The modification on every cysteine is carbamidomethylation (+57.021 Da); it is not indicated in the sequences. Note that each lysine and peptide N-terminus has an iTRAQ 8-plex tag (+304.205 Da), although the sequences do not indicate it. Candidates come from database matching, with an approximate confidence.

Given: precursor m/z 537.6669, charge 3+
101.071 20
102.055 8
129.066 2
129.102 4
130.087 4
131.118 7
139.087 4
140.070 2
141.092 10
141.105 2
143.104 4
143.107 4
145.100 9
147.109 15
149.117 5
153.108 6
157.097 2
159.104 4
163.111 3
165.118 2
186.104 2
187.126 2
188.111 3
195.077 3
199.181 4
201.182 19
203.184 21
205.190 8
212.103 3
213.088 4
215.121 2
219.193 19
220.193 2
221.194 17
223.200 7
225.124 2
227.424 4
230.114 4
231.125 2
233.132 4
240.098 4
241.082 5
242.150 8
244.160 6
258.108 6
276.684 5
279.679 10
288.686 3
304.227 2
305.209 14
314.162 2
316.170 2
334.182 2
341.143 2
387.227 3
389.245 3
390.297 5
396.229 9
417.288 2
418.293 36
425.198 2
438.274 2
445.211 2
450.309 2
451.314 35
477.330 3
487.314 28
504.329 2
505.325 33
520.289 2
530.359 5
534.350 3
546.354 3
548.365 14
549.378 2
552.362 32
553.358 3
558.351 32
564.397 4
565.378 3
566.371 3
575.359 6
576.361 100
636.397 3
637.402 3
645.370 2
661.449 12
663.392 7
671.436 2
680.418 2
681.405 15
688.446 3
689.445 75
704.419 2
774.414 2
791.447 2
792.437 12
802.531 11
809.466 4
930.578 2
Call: LSALLQETK
Assignment confidence: 0.99
Molecular formula: C58[13C]14H127N17[15N]2O21
Labelled peaks:
Imm-Q	101.071
Imm-E	102.055
internal-QE-H2O	240.098
internal-LQ	242.150
internal-QE	258.108
y2 2+	276.684
tag ion	305.209
a1	390.297
y4-H2O 2+	396.229
b1	418.293
y1	451.314
a2	477.330
b2-H2O	487.314
b2	505.325
y2-H2O	534.350
a3	548.365
y2	552.362
b3-H2O	558.351
b3	576.361
a4	661.449
y3-H2O	663.392
b4-H2O	671.436
y3	681.405
b4	689.445
y4-H2O	791.447
y4-NH3	792.437
b5	802.531
y4	809.466
b6	930.578

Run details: The sample was obtained from Capra hircus. Sample details: strain: Anhui white goat; material: ovary; itraq mix: prepubertal and pubertal ovaries. The digestion used trypsin. These spectra were measured on Q Exactive HF.